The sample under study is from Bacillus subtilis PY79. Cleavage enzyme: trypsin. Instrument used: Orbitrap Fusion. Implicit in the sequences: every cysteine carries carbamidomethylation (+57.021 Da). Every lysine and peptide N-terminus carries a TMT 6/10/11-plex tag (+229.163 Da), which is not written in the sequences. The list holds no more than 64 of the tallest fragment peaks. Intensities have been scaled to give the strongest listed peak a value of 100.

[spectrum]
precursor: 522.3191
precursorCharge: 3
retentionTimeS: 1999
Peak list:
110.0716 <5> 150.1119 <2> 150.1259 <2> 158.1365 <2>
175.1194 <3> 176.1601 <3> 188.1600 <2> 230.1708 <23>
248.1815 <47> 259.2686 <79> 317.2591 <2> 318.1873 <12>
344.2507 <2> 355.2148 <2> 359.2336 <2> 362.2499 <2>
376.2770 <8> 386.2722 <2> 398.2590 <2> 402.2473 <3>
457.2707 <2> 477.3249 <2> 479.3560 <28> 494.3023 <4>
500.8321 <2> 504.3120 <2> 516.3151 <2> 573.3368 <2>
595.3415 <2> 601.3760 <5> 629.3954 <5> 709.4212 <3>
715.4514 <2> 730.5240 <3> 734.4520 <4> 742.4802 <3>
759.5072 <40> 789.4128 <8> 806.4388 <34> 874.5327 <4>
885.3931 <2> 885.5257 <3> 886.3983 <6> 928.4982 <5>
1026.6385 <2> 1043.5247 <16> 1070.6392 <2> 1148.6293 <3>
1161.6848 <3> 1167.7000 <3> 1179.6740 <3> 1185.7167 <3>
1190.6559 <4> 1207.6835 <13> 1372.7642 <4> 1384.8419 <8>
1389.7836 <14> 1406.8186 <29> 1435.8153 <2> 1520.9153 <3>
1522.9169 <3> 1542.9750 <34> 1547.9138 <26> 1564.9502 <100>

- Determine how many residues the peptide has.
  9 amino acid residues.

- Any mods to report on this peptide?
  Yes, record deamidation on N5.

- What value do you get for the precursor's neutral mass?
  By the relation M = (m/z − 1.00728) × 3, M is 1563.935 Da.

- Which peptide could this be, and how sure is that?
  - RGFTN(+0.98)INRK: 0.90

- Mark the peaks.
  230.1708 = cleaved tag; 376.2770 = y1; 386.2722 = b1; 516.3151 = precursor-H2O+++; 573.3368 = b3-NH3; 595.3415 = b8++; 629.3954 = y3-NH3; 742.4802 = y4-NH3; 759.5072 = y4; 789.4128 = b5-NH3; 806.4388 = b5; 874.5327 = y5; 1179.6740 = y8

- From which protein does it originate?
  Large ribosomal subunit protein uL15 (rplO, P19946), residues 64 to 72.

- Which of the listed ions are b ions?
  b1, b5 and b8.

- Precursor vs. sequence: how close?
  Calc. m/z 522.3156, error +6.6 ppm.

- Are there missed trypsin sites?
  2 found, after R1 and R8.